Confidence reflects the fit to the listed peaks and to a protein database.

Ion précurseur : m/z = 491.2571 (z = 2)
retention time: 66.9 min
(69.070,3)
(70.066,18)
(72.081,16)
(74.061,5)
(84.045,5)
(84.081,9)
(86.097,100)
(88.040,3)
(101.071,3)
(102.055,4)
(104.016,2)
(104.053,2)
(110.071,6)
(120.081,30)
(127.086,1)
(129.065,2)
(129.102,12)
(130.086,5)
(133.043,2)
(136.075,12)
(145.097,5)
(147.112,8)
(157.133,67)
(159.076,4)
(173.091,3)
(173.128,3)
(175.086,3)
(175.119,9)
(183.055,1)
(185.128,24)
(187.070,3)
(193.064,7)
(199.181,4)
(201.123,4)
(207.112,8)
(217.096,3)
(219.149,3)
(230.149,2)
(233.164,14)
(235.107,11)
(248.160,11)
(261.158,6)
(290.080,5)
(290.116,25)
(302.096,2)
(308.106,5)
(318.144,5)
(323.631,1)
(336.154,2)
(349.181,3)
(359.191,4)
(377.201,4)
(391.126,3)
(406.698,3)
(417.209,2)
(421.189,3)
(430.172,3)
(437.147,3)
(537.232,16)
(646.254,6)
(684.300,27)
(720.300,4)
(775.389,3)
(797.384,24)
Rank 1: AIIFC[+57.0215]ETK (prob. 99%)
PTMs: carbamidomethylation on C5
Formula: C44H72N10O13S
Mass error: -0.5 ppm
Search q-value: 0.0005
Protein's organism: Mus musculus
Observed mass: 980.500 Da
Marked peaks: 74.061 = immonium T | 84.045 = immonium E-H2O | 84.081 = immonium K-NH3 | 86.097 = immonium L/I | 102.055 = immonium E | 120.081 = immonium F | 129.102 = y1-H2O | 130.086 = y1-NH3 | 133.043 = immonium C(cam) | 147.112 = y1 | 157.133 = a2 | 185.128 = b2 | 230.149 = y2-H2O | 233.164 = int(IF-CO) | 248.160 = y2 | 261.158 = int(IF) | 290.080 = int(C[+57.0215]E) | 308.106 = int(FC[+57.0215]) | 359.191 = y3-H2O | 377.201 = y3 | 391.126 = int(C[+57.0215]ET) | 421.189 = int(IFC[+57.0215]) | 437.147 = int(FC[+57.0215]E) | 537.232 = y4 | 684.300 = y5 | 797.384 = y6

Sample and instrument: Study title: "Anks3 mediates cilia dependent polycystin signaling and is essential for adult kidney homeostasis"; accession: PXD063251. Sample: Mus musculus. Sample conditions: strain: Pkd1 flox/flox; Pax8rtTA; TetOCre; material: primary kidney cell culture; extract: anti-Anks3 immunoprecipitate, 75 kDa gel band. Digestion was done with trypsin. MS used: Q Exactive Plus.